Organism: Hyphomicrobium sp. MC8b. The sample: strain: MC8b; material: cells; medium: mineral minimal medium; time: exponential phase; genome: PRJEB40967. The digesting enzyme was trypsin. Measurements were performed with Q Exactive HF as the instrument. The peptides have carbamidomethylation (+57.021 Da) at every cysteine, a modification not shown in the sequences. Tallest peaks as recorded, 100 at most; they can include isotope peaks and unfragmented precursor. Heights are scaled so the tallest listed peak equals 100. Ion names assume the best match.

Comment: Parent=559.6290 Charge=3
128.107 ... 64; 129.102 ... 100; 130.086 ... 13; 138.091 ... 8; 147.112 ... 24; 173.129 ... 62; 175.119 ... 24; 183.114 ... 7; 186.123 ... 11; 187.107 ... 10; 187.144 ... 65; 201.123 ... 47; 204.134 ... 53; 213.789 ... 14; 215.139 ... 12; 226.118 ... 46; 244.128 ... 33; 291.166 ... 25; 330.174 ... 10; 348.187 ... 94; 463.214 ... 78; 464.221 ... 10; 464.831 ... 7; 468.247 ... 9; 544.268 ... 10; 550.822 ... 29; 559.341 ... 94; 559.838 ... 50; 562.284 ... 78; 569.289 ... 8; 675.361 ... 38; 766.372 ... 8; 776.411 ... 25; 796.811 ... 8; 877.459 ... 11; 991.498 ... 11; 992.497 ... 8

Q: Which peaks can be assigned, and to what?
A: 147.112 y1 | 204.134 y2 | 291.166 y3 | 348.187 y4 | 463.214 y5 | 562.284 y6 | 675.361 y7 | 776.411 y8 | 877.459 y9 | 991.498 y10 | 201.123 b2 | 129.102 y1-H2O | 130.086 y1-NH3 | 186.123 y2-H2O | 187.107 y2-NH3 | 330.174 y4-H2O | 544.268 y6-H2O | 183.114 b2-H2O | 173.129 a2 | 187.144 TI-CO internal | 215.139 TI internal | 244.128 DK internal | 464.221 y5 M+1 | 992.497 y10 M+1

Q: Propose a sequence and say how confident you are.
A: VTIDKENTTIVDGSGK, probability 99%

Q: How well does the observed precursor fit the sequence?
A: The theoretical value, m/z 559.6282, yields a relative error of +1.4 ppm.

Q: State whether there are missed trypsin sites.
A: 1, located after K5.

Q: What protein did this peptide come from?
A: Chaperonin GroEL (groEL, A0A1I7MYD5, Hyphomicrobium facile), residues 322 to 337; number of other genes with the same peptide: 1.

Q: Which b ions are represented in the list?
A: b2.